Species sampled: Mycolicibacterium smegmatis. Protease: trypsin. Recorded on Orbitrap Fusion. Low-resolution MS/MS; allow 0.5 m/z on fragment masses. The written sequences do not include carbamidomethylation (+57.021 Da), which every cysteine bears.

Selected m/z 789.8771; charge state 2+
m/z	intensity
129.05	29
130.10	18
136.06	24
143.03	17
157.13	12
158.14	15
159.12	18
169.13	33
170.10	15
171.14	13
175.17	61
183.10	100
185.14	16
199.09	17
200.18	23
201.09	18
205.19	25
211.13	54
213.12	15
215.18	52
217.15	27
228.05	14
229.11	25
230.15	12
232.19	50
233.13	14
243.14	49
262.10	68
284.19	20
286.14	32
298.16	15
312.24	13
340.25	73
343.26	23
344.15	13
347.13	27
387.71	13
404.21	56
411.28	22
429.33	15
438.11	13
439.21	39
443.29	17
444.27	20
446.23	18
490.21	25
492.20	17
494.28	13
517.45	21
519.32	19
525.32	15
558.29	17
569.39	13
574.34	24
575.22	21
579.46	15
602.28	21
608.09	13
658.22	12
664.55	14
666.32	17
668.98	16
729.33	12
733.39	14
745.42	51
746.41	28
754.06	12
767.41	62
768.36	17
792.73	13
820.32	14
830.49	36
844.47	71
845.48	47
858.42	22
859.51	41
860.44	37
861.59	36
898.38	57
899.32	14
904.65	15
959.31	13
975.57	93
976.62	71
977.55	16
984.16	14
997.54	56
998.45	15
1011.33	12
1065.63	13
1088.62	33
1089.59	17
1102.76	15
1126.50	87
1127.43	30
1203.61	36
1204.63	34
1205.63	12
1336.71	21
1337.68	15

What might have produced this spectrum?
IEPIEVMTFDGDGR
Reliability: 0.99

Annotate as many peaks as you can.
157.13 -> y1-H2O | 158.14 -> y1-NH3 | 175.17 -> y1 | 215.18 -> a2 | 232.19 -> y2 | 243.14 -> b2 | 312.24 -> a3 | 340.25 -> b3 | 347.13 -> y3 | 404.21 -> y4 | 519.32 -> y5 | 666.32 -> y6 | 668.98 -> y12^2 | 733.39 -> y13^2 | 767.41 -> y7 | 768.36 -> y7+i | 898.38 -> y8 | 899.32 -> y8+i | 997.54 -> y9 | 998.45 -> y9+i | 1126.50 -> y10 | 1127.43 -> y10+i | 1336.71 -> y12 | 1337.68 -> y12+i

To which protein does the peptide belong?
Steroid Delta-isomerase (MSMEI_5120, I7GF19), residues 95 to 108.